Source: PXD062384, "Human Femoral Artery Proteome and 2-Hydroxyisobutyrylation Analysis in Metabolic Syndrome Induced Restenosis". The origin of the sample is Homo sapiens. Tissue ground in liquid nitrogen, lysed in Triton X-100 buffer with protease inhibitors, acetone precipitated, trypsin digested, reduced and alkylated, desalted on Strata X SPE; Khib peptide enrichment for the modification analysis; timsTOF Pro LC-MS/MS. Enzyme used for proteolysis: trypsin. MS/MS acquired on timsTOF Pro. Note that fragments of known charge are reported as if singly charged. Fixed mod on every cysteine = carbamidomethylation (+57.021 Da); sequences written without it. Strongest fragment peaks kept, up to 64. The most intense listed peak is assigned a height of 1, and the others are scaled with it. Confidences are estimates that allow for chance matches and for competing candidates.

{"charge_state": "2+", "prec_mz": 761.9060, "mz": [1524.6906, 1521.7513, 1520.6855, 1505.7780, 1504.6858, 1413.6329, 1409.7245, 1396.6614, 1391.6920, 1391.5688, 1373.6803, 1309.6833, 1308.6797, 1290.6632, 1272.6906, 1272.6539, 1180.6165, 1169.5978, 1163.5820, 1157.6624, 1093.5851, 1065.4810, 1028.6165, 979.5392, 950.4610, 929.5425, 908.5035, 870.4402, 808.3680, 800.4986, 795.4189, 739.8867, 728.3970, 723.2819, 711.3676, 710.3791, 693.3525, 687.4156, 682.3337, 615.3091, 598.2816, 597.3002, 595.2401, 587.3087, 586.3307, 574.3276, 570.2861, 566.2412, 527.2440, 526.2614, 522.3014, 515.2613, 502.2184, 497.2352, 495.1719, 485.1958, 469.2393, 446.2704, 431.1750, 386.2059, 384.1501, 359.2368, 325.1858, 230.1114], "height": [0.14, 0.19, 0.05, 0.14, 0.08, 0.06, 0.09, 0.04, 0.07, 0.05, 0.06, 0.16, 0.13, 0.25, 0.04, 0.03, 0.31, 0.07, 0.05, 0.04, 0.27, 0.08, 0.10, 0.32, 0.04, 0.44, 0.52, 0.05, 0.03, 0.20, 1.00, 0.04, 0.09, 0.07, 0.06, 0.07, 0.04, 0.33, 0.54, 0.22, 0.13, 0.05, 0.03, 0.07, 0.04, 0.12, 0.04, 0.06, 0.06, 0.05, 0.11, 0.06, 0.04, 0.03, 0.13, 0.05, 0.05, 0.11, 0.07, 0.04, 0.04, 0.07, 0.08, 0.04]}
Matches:
- ITQSNAILCYIAR, probability 99%
Precursor error: +0.1 ppm | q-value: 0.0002 | Stretches of unproven order: I11-R13
Annotated peaks: b3-H2O at 325.1858 | y3 at 359.2368 | internal SNAI at 386.2059 | y4 at 522.3014 | b5-H2O at 526.2614 | b5-NH3 at 527.2440 | b6-H2O at 597.3002 | b6-NH3 at 598.2816 | b6 at 615.3091 | y5 at 682.3337 | b7-H2O at 710.3791 | b7-NH3 at 711.3676 | b7 at 728.3970 | y6 at 795.4189 | y7 at 908.5035 | y8 at 979.5392 | y9 at 1093.5851 | y10-NH3 at 1163.5820 | y10 at 1180.6165 | y11-H2O at 1290.6632 | y11 at 1308.6797 | y11+i at 1309.6833 | y12 at 1409.7245